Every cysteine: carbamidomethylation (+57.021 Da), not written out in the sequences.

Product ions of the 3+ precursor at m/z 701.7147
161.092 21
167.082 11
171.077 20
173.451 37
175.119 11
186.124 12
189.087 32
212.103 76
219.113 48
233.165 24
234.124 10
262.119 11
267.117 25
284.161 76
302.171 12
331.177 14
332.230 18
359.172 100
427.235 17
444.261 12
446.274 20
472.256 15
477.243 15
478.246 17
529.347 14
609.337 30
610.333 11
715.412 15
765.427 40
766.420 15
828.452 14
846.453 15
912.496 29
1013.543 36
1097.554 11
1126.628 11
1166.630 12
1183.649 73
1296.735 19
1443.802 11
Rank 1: STIFPNFIGLTFGVYNGKK
Match probability: 99%
Mods: none | Formula: C101H151N23O26 | Precursor mass error: +1.0 ppm | Bond coverage: 12 of 18 | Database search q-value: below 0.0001 | From protein: Small ribosomal subunit protein uS19 (rpsS, Q8RIF9) | Measured neutral mass: 2102.122 Da | Order not shown by the fragments: S1-T2, F4-N6, G13-V14, G17-K19
Peak assignments:
m/z 359.172: int. FPN
m/z 212.103: int. PN
m/z 284.161: b3-H2O
m/z 1183.649: y11
m/z 765.427: y7
m/z 1013.543: y9
m/z 189.087: b2
m/z 609.337: y5
m/z 912.496: y8
m/z 161.092: a2
m/z 446.274: y4
m/z 171.077: b2-H2O
m/z 1296.735: y12
m/z 332.230: y3
m/z 472.256: int. IFPN
m/z 1166.630: y11-NH3
m/z 186.124: int. GK
m/z 302.171: b3
m/z 1126.628: y10
m/z 262.119: int. NF
m/z 1443.802: y13
m/z 234.124: int. NF-CO

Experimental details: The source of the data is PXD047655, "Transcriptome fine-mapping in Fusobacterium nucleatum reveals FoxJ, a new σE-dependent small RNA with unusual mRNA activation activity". organism=Fusobacterium nucleatum subsp. nucleatum ATCC 23726. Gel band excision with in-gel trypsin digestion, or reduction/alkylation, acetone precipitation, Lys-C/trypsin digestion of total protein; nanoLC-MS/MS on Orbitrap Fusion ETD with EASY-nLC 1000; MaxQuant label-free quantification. Sample details: strain: ATCC 23726; material: cells; genome: NZ_CP028109.1. The proteins underwent trypsin digestion. Instrument: Orbitrap Fusion, HCD.